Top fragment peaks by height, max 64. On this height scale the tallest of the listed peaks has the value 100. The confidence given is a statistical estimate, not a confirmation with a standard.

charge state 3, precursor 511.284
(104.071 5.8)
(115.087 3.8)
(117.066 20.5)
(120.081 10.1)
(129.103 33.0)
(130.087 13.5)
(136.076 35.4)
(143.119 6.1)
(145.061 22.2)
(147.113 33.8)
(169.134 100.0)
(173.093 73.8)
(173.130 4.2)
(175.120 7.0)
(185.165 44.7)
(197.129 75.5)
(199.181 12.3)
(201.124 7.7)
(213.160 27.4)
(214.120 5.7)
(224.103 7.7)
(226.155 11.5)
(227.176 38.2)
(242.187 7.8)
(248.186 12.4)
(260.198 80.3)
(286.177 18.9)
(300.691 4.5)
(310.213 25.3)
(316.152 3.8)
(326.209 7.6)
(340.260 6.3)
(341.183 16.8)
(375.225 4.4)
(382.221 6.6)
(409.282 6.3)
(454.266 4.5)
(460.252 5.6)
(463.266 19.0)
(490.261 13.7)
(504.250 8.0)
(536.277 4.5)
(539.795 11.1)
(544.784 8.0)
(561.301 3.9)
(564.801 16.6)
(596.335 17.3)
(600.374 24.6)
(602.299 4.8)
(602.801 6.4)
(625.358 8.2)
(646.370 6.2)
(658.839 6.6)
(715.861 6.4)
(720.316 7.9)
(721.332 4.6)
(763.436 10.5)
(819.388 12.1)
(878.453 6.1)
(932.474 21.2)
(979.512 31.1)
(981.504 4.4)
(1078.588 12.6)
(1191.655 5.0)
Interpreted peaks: 147.11 -> y1+ +K; 260.20 -> y2+ +I; 375.23 -> y3+ +D; 600.37 -> y5+ +PK; 300.69 -> y5++; 763.44 -> y6+ +Y; 382.22 -> y6++; 878.45 -> y7+ +D; 979.51 -> y8+ +T; 490.26 -> y8++; 1078.59 -> y9+ +V; 539.80 -> y9++; 1191.66 -> y10+ +I; 596.34 -> y10++; 463.27 -> y12+++ +PV; 145.06 -> b2+ +GS; 341.18 -> b4+ +PV; 454.27 -> b5+ +I; 932.47 -> b9+; 129.10 -> y1-H2O+; 130.09 -> y1-NH3+; 242.19 -> y2-H2O+; 224.10 -> b3-H2O+; 117.07 -> a2+; 214.12 -> a3+; 310.21 -> PVI internal; 316.15 -> VTD internal; 409.28 -> PVIV internal; 504.25 -> DYPK internal; 625.36 -> PVIVTD internal; 136.08 -> imm. Y
Likeliest peptide: GSPVIVTDYPKDIK
Assignment confidence: firm
Other contenders: none found
PTMs: none
Elemental formula: C70H114N16O22
Cleavages seen: 10 of 13
Order not shown by the fragments: G1-S2, P3-V4, P10-K11

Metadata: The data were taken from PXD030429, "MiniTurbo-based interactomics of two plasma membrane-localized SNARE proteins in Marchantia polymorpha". The material is from Marchantia polymorpha. Proteins were proteolysed with trypsin. Tandem mass spectra were obtained on Q Exactive by means of HCD fragmentation.